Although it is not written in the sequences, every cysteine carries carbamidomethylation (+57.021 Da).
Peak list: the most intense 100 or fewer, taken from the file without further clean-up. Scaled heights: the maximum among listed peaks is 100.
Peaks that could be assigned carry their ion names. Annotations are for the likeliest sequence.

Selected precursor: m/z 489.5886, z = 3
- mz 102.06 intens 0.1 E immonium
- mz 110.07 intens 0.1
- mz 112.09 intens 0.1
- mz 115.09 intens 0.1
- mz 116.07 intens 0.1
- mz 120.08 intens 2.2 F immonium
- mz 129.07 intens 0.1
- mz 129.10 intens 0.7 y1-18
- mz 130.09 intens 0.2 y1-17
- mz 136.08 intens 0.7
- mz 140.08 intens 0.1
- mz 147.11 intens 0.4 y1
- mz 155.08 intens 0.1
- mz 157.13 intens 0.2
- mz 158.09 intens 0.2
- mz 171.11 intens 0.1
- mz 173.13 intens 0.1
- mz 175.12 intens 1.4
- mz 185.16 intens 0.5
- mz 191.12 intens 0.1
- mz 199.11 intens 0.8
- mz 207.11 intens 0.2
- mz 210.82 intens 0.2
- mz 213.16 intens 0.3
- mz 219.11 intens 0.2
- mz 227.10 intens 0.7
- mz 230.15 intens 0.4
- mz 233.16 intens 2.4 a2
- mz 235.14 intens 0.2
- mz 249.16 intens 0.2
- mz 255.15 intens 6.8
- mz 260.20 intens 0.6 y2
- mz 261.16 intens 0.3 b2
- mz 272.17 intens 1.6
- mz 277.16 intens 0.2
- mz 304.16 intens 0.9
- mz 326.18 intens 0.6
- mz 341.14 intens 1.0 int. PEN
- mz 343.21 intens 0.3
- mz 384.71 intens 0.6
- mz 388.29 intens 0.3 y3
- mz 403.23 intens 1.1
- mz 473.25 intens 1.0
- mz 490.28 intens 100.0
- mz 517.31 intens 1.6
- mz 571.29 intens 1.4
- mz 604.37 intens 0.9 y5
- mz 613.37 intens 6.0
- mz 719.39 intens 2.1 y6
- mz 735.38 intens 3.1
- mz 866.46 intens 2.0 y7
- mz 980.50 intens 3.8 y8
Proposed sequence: FLPENFDDTKLK (confident, 99%)
Mods: none
Calculated mass: 1465.7453 Da
Precursor error: -0.9 ppm
Explained intensity: 11%
Cleavages seen: 8 of 11
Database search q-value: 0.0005
Order not fixed by the main ion series: F1-L2, P3-E4, D8-T9

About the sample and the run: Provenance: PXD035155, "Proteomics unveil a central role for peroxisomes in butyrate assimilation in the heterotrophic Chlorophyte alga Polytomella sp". The sample originates from Polytomella sp. SAG 198.80. Recorded for this sample: strain: SAG 198.80; material: cells; medium: HAP medium with acetate (1 gC/L); time: exponential growth phase. Proteins were proteolysed with trypsin. Which instrument? Q Exactive HF.